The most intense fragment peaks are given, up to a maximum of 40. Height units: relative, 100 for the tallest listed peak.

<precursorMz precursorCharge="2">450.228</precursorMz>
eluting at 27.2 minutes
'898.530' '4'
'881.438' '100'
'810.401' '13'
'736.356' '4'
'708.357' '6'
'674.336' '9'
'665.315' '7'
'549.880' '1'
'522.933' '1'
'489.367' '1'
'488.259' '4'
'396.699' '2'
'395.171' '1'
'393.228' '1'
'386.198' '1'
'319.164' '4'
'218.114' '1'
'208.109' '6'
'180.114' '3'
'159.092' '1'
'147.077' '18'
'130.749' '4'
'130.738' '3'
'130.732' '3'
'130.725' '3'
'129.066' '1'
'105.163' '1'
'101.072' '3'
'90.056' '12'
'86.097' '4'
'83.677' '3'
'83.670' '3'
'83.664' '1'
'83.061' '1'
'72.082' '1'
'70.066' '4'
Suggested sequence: QPWRGGAGA
Assignment confidence: almost certain
Modifications: none
Chemical formula: C39H58N14O11
Calculated monoisotopic mass: 898.4409 Da
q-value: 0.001
Protein match: snRNA-activating protein complex subunit 4 (SNAPC4, Q5SXM2)
Position in protein: 581-589
Taxon: Homo sapiens
Measured neutral mass: 898.441 Da
Residues the ladder does not order: R4-G6
Assigned peaks:
* 90.056 = y1
* 147.077 = y2
* 218.114 = y3
* 488.259 = y6
* 674.336 = y7
* 386.198 = y8++
* 810.401 = b8
* 129.066 = y2-H2O
* 208.109 = b2-H2O
* 395.171 = b3-NH3
* 665.315 = b6-NH3
* 736.356 = b7-NH3
* 396.699 = b8-H2O++
* 101.072 = a1
* 70.066 = immonium P
* 159.092 = immonium W

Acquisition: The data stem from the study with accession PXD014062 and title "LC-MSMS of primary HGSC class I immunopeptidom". The material is from Homo sapiens. The sample: material: ovarian tumor tissue; clinical group: high-grade serous ovarian carcinoma; extract: MHC class I immunoprecipitated peptides (W6/32). The experiment did not involve protease digestion of the sample. Source instrument: Q Exactive HF.